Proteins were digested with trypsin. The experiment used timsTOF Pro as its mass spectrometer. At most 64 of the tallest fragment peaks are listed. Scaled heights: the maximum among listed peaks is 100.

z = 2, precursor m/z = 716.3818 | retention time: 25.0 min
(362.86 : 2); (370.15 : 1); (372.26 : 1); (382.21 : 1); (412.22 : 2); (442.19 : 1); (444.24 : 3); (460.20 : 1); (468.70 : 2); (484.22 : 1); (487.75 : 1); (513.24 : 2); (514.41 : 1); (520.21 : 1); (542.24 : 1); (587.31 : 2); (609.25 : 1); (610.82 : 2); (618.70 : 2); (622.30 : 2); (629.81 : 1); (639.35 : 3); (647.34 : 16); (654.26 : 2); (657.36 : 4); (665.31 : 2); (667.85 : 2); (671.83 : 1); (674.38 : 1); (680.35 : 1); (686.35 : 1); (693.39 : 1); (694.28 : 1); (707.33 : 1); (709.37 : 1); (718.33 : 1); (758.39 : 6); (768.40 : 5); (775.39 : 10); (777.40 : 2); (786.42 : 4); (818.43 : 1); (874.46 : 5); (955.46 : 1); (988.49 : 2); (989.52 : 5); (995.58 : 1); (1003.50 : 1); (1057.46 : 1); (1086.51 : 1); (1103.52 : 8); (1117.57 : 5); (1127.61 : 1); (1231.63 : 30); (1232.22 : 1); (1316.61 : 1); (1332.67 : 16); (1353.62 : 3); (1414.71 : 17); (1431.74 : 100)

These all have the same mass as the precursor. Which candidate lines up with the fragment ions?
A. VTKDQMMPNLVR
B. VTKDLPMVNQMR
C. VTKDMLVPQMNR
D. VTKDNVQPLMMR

Answer: D
Count of matched b and y ions: 5 for A, 6 for B, 5 for C and 9 for D.

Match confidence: 99%
Peak labels: y5 (647.34), y6 (775.39), y7 (874.46), y8 (988.49), y9 (1103.52), y10 (1231.63), y11 (1332.67), b4 (444.24), b6 (657.36), y9-NH3 (1086.51), b6-H2O (639.35), b7-NH3 (768.40), parent (1431.74)